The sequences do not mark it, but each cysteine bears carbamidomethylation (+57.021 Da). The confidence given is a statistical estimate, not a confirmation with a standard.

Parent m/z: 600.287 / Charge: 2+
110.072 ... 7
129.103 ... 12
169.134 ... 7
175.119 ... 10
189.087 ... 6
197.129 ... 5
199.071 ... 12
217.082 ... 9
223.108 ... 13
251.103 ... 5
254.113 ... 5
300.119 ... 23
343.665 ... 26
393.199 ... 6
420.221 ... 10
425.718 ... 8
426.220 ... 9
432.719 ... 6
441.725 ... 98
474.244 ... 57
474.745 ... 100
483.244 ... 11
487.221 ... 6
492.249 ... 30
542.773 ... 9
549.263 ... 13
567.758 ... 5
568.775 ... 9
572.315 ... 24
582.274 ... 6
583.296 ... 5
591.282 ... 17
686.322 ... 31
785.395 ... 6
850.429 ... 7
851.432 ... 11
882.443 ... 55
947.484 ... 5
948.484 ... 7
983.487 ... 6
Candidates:
- DTTPVHESASR (prob. 99%)
Mods: none
Theoretical neutral mass: 1198.5578 Da
Bond coverage: 8 of 10
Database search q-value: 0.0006
Precursor neutral mass: 1198.559 Da
Order taken from the database: S8-S10
Marked peaks:
ion	m/z
imm H	110.072
internal PV-28	169.134
y1	175.119
a2	189.087
internal PV	197.129
b2-18	199.071
b2	217.082
b3-18	300.119
y6^2	343.665
y7^2	393.199
y4	420.221
y8-18^2	432.719
y8^2	441.725
y9-18^2	483.244
y9^2	492.249
y10^2	542.773
y5	549.263
precursor-18^2	591.282
y6	686.322
y7	785.395
y8	882.443
y9	983.487

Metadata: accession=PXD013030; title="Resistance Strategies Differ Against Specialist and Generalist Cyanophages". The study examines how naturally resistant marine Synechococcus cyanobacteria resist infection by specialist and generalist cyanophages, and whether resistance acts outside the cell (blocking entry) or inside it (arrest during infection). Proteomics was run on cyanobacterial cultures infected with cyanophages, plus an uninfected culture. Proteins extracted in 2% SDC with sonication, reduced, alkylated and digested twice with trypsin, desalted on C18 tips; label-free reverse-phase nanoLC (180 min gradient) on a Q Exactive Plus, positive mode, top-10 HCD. Recorded for this sample: organism: Synechococcus; treatment: cyanophage infection. Cleaved with trypsin. Fragmented using HCD.